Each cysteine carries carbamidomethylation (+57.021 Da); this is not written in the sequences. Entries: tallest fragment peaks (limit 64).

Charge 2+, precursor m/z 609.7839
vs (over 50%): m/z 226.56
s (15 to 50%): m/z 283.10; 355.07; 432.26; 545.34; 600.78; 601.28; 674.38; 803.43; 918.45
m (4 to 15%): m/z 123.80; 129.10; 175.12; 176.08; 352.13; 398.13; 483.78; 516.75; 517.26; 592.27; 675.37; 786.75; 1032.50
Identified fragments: 175.12 = y1, 432.26 = y3, 545.34 = y4, 674.38 = y5, 803.43 = y6, 918.45 = y7, 1032.50 = y8, 516.75 = y8^2, 283.10 = b3-18, 398.13 = b4-18, 600.78 = precursor-18^2, 601.28 = precursor-17^2
Assignment: EGNDEEIKER (confidence 99%)
Mods: none
Formula: C48H79N15O22
Cleavages seen: 7 of 9
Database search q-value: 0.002
Protein: Phosphoglucomutase (SAMN02745226_01092, A0A1M7SMK2)
Position in protein: 29-38
Stretches of unproven order: E1-G2, K8-E9

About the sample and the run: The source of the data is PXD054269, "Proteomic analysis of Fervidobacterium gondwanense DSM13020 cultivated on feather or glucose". This one is from Fervidobacterium gondwanense DSM 13020. Conditions of this sample: strain: DSM 13020; genome: CP126501. Digestion of the proteins employed trypsin. Instrument used: Orbitrap Exploris 480.